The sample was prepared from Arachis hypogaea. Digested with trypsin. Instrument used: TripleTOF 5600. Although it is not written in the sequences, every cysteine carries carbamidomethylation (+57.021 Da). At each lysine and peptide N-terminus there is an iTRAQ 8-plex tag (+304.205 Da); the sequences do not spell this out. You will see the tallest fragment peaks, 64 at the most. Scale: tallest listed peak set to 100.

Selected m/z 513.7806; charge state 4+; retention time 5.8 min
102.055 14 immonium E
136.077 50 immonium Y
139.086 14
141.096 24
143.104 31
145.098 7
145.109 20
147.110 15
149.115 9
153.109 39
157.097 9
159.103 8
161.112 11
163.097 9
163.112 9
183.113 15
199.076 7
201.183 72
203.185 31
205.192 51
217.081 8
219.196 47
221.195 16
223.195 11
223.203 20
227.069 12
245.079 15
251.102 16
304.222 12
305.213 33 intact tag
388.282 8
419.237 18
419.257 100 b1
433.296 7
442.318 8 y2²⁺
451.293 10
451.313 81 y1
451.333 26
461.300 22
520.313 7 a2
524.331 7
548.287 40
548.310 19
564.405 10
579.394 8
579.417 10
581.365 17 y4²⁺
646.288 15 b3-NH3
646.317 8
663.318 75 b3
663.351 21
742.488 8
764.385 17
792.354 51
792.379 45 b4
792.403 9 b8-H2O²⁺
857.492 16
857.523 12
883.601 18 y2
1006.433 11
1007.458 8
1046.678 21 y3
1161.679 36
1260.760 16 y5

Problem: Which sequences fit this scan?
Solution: NEDEVDYKK, 99%

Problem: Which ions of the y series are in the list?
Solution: y1, y2, y3, y4 and y5.

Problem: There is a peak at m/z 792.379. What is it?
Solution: What appears at m/z 792.379 is b4, namely the first 4 residues (NEDE), charge 1+.